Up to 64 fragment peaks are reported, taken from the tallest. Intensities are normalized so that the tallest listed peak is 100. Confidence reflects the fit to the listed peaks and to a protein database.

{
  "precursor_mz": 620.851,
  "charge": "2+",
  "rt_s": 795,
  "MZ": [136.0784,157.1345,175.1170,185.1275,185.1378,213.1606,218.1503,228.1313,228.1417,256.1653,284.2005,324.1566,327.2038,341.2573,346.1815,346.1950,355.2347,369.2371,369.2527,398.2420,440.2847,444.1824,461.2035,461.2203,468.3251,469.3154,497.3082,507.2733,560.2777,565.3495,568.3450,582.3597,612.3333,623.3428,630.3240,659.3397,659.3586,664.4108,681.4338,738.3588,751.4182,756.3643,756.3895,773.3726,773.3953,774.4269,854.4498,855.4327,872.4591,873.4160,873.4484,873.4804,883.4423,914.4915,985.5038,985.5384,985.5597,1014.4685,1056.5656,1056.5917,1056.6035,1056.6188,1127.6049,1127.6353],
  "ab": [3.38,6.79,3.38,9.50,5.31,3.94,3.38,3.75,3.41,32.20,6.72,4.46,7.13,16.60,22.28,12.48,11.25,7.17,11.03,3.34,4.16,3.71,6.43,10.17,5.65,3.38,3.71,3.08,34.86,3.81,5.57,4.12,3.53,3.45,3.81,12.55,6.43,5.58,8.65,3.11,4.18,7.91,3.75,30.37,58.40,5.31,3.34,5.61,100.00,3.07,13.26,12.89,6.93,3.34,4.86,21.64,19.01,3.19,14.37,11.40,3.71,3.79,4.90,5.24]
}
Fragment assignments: [(157.1345, "a2"), (175.1170, "y1"), (185.1275, "b2"), (213.1606, "int(IV)"), (256.1653, "b3"), (327.2038, "int(IVN)"), (346.1815, "y3"), (355.2347, "int(AAIV)"), (369.2527, "b4"), (398.2420, "int(AIVN)"), (444.1824, "y4-NH3"), (461.2035, "y4"), (468.3251, "b5"), (560.2777, "y5"), (582.3597, "b6"), (612.3333, "parent-NH3 2+"), (659.3397, "y6"), (664.4108, "b7-NH3"), (681.4338, "b7"), (756.3643, "y7-NH3"), (773.3953, "y7"), (854.4498, "y8-H2O"), (855.4327, "y8-NH3"), (872.4591, "y8"), (985.5384, "y9"), (1056.5917, "y10"), (1127.6049, "y11")]
Ranking:
- LAAIVNVVDGNR [near certain]
Mods: none
Theoretical neutral mass: 1239.6935 Da
Share of listed intensity explained: 62%
Bonds covered: 10 of 11
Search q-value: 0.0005
Organism: Strongyloides stercoralis
Order not shown by the fragments: G10-N11

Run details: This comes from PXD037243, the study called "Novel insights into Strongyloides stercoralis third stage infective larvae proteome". The sample was taken from Strongyloides stercoralis. Conditions of this sample: material: infective third-stage larvae (iL3); time: 3 days agar plate culture; extract: RapiGest SF in TEAB lysate, tryptic digest. Peptides were produced with trypsin as the protease. The peptides were measured on TripleTOF 5600.